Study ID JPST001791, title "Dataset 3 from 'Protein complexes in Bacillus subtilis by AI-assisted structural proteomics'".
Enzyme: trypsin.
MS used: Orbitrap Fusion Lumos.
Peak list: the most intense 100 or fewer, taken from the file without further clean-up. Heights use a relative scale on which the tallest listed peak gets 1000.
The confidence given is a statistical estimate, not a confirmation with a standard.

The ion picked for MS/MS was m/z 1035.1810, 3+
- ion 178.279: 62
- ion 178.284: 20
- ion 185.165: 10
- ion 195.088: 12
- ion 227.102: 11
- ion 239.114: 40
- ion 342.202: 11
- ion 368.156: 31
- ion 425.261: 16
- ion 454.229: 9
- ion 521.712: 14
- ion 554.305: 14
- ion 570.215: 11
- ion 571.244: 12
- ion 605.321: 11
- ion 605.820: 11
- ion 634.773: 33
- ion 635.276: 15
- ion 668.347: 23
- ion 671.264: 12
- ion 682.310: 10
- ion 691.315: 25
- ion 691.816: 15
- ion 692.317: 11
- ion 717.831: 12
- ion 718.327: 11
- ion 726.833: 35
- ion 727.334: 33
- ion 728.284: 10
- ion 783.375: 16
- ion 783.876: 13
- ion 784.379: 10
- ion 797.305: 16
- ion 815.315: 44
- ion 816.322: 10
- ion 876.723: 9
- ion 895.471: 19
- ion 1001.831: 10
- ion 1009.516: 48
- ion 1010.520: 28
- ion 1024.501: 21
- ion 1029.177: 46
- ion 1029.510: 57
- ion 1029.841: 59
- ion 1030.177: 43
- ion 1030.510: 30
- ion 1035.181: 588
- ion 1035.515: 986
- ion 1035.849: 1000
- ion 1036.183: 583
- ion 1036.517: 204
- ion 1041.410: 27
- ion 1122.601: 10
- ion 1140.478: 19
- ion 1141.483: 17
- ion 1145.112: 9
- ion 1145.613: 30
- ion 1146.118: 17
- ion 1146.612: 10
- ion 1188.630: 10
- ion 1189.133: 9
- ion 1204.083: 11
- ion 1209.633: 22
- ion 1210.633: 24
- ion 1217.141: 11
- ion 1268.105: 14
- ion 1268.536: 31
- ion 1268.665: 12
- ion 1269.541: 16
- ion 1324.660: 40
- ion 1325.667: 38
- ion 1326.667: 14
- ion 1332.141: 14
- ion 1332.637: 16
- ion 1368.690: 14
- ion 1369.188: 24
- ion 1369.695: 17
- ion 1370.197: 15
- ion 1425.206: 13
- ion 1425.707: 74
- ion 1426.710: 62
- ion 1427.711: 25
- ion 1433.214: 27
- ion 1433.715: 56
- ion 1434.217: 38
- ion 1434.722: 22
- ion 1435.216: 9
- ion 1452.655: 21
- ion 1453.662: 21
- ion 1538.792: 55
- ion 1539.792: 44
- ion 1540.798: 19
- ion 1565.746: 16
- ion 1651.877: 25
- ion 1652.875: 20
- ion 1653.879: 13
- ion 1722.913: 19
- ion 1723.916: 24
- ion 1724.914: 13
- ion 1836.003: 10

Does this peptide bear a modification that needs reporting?
None to report.

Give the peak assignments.
227.10 → internal PE
239.11 → b2
368.16 → b3
425.26 → y3
454.23 → internal PEVQ
554.31 → y4
570.22 → b5
605.32 → y10++
605.82 → y10++ iso1
634.77 → b12++
635.28 → b12++ iso1
668.35 → y5
671.26 → b6
682.31 → b13-H2O++
691.32 → b13++
691.82 → b13++ iso1
692.32 → b13++ iso2
717.83 → b14-H2O++
718.33 → b14-H2O++ iso1
726.83 → b14++
727.33 → b14++ iso1
728.28 → b7
783.38 → b15++
783.88 → b15++ iso1
784.38 → b15++ iso2
797.31 → b8-H2O
815.32 → b8
816.32 → b8 iso1
895.47 → y7
1009.52 → y8
1010.52 → y8 iso1
1029.18 → precursor-H2O+++
1029.51 → precursor-H2O+++ iso1
1029.84 → precursor-H2O+++ iso2
1030.18 → precursor-H2O+++ iso3
1035.18 → precursor+++
1035.52 → precursor+++ iso1
1035.85 → precursor+++ iso2
1036.18 → precursor+++ iso3
1041.41 → b10
1122.60 → y9
1140.48 → b11
1141.48 → b11 iso1
1145.11 → y20++
1188.63 → y21++
1189.13 → y21++ iso1
1209.63 → y10
1210.63 → y10 iso1
1217.14 → y22++
1268.54 → b12
1269.54 → b12 iso1
1324.66 → y11
1325.67 → y11 iso1
1326.67 → y11 iso2
1368.69 → y25++
1369.19 → y25++ iso1
1369.70 → y25++ iso2
1370.20 → y25++ iso3
1425.71 → y12
1426.71 → y12 iso1
1427.71 → y12 iso2
1433.21 → y26++
1433.72 → y26++ iso1
1434.22 → y26++ iso2
1434.72 → y26++ iso3
1452.66 → b14
1453.66 → b14 iso1
1538.79 → y13
1539.79 → y13 iso1
1540.80 → y13 iso2
1565.75 → b15
1651.88 → y14
1652.88 → y14 iso1
1653.88 → y14 iso2
1722.91 → y15
1723.92 → y15 iso1
1724.91 → y15 iso2
1836.00 → y16

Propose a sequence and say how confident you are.
#1 THESDTGSPEVQIAILTDSINNLNEHLR	near certain

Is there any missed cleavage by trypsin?
Count: 0.

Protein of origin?
Small ribosomal subunit protein uS15 (rpsO, P21473), residues 17 to 44.

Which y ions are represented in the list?
y3, y4, y5, y7, y8, y9, y10, y11, y12, y13, y14, y15, y16, y20, y21, y22, y25 and y26.